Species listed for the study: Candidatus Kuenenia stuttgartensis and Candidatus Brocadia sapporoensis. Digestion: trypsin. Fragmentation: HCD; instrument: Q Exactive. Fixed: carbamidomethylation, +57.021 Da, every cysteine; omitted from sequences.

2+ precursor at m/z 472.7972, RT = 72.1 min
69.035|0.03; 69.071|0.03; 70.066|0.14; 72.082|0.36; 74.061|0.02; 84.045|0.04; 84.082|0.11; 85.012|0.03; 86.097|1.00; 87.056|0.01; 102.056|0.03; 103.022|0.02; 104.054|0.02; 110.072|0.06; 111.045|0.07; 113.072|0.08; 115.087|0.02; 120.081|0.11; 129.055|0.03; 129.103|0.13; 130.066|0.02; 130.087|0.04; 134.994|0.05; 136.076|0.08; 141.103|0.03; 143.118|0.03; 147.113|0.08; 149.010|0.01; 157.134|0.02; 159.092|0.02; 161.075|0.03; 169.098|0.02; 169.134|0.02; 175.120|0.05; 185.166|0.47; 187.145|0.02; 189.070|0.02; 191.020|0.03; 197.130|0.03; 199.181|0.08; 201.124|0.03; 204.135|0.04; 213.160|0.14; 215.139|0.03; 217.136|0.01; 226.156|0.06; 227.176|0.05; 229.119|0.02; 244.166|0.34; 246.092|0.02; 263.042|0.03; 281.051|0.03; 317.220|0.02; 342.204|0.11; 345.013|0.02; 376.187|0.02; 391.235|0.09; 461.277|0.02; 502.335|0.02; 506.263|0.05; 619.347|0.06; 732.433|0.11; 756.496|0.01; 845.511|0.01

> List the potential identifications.
VIILDFPK
P(correct): 99%

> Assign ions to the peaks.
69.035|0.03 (unassigned); 69.071|0.03 (unassigned); 70.066|0.14 (P immonium); 72.082|0.36 (V immonium); 74.061|0.02 (unassigned); 84.045|0.04 (unassigned); 84.082|0.11 (K-NH3 immonium); 85.012|0.03 (unassigned); 86.097|1.00 (L/I immonium); 87.056|0.01 (unassigned); 102.056|0.03 (unassigned); 103.022|0.02 (unassigned); 104.054|0.02 (unassigned); 110.072|0.06 (unassigned); 111.045|0.07 (unassigned); 113.072|0.08 (unassigned); 115.087|0.02 (unassigned); 120.081|0.11 (F immonium); 129.055|0.03 (unassigned); 129.103|0.13 (y1-H2O); 130.066|0.02 (unassigned); 130.087|0.04 (y1-NH3); 134.994|0.05 (unassigned); 136.076|0.08 (unassigned); 141.103|0.03 (unassigned); 143.118|0.03 (unassigned); 147.113|0.08 (y1); 149.010|0.01 (unassigned); 157.134|0.02 (unassigned); 159.092|0.02 (unassigned); 161.075|0.03 (unassigned); 169.098|0.02 (unassigned); 169.134|0.02 (unassigned); 175.120|0.05 (unassigned); 185.166|0.47 (a2); 187.145|0.02 (unassigned); 189.070|0.02 (unassigned); 191.020|0.03 (unassigned); 197.130|0.03 (unassigned); 199.181|0.08 (int. II-CO); 201.124|0.03 (int. LD-CO); 204.135|0.04 (unassigned); 213.160|0.14 (b2); 215.139|0.03 (unassigned); 217.136|0.01 (unassigned); 226.156|0.06 (y2-H2O); 227.176|0.05 (int. II); 229.119|0.02 (int. LD); 244.166|0.34 (y2); 246.092|0.02 (unassigned); 263.042|0.03 (unassigned); 281.051|0.03 (unassigned); 317.220|0.02 (unassigned); 342.204|0.11 (int. ILD); 345.013|0.02 (unassigned); 376.187|0.02 (int. LDF); 391.235|0.09 (y3); 461.277|0.02 (unassigned); 502.335|0.02 (unassigned); 506.263|0.05 (y4); 619.347|0.06 (y5); 732.433|0.11 (y6); 756.496|0.01 (unassigned); 845.511|0.01 (y7)

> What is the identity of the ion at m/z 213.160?
mz=213.160; ion=b2; description=the first 2 residues (VI), charge 1+